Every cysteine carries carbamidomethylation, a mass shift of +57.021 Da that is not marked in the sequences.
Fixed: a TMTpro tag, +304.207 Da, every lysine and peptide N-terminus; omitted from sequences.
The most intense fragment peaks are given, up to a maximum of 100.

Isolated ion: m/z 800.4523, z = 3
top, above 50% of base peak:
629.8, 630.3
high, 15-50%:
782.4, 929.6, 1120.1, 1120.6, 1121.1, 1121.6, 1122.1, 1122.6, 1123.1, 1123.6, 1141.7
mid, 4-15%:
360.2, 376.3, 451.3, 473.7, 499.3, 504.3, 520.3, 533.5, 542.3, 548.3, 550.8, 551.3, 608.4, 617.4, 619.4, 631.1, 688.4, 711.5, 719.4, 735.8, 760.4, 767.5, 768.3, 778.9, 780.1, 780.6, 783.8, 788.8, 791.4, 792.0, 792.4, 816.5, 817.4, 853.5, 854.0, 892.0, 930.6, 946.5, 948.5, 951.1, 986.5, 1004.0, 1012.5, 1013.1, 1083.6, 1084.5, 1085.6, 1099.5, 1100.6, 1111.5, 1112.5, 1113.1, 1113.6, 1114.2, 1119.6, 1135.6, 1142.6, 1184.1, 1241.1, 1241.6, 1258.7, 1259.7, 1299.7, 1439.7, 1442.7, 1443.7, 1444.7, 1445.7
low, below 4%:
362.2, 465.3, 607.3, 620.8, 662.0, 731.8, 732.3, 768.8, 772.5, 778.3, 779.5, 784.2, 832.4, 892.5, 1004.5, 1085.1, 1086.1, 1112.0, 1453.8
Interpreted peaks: 376.3 (b1), 499.3 (y4), 504.3 (b2), 550.8 (y10^2), 617.4 (b3), 629.8 (y12^2), 688.4 (b4), 735.8 (y14^2), 816.5 (b5), 817.4 (b5 13C), 892.0 (y17^2), 929.6 (b6), 930.6 (b6 13C), 946.5 (y8), 951.1 (b16^2), 1083.6 (y10-NH3), 1084.5 (y10-NH3 13C), 1100.6 (y10), 1113.1 (b19^2), 1141.7 (b8), 1142.6 (b8 13C), 1258.7 (y12), 1259.7 (y12 13C), 1299.7 (b10), 1453.8 (b12)
Potential peptides:
  AQLAQLPDSAPGPPPRPQVR (prob. 0.99)
Chemical formula: C100[13C]7H176N30[15N]2O30
Theoretical neutral mass: 2398.3406 Da
Explained intensity: 32%
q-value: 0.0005
Protein match: Carabin (TBC1D10C, Q8IV04)
Position in protein: 348-367
Taxon: Homo sapiens
Precursor neutral mass: 2398.335 Da
Order not shown by the fragments: P7-D8, S9-A10, P11-G12, P13-R16, P17-V19

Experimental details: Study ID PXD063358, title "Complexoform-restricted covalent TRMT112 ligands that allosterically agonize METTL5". The specimen is from Homo sapiens. Sample conditions: strain: Ramos; material: cells; extract: streptavidin enrichment of probe-labelled proteins (protein-directed ABPP); method: TMT multiplex, MS3, Orbitrap; multiplexed conditions: DMSO or competitors FWG-1A, FWG-1B, FWG-2A, FWG-2B (50 µM, 3 h) followed by alkyne probes FWG-3A, FWG-3B, FWG-4A, FWG-4B (10 µM, 1 h); fraction: 08. Digestion protease: trypsin. Precursors were fragmented using CID. Low-resolution MS/MS; allow 0.5 m/z on fragment masses.